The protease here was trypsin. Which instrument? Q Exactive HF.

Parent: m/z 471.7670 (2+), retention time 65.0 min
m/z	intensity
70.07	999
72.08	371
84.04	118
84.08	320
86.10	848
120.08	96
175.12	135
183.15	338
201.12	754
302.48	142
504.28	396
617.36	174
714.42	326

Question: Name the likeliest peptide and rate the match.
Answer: DLPLSELR (0.99)

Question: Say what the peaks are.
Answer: imm. P = 70.07 | imm. L/I = 86.10 | a2 = 201.12 | y4 = 504.28 | y6 = 714.42 | y5 = 617.36 | y1 = 175.12 | imm. E-H2O = 84.04